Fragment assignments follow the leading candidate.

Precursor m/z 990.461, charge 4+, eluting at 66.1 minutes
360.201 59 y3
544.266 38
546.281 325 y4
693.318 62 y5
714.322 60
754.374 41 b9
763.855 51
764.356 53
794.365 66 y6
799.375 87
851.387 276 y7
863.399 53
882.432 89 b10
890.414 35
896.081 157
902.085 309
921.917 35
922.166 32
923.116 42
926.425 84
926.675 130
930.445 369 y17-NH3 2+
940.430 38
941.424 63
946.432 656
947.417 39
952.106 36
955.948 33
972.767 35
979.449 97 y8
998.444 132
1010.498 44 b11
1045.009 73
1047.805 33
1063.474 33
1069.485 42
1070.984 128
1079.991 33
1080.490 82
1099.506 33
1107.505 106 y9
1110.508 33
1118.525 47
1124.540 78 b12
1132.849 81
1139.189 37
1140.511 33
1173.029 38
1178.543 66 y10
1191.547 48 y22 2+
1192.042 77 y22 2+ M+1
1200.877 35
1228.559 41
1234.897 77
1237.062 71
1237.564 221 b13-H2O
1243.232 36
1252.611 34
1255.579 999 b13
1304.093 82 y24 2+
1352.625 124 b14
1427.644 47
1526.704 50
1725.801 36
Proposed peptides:
  VSAPPGSSAQQNMPPQMM[Dioxidation]GGPIQASAEVAQQGTM[Oxidation]WQGR (20%)
  VSAPPGSSAQQNMPPQM[Dioxidation]MGGPIQASAEVAQQGTM[Oxidation]WQGR (15%)
Localization is not certain.
Precursor neutral mass: 3957.815 Da

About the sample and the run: Organism: Mus musculus. The sample: strain: mouse embryonic stem cells; material: nuclear extract; treatment: DSSO cross-linking; extract: anti-ARID1A immunoprecipitation, high-pH reversed-phase fractionated. The enzyme used for digestion was trypsin. Acquisition: CID on Orbitrap Fusion Lumos.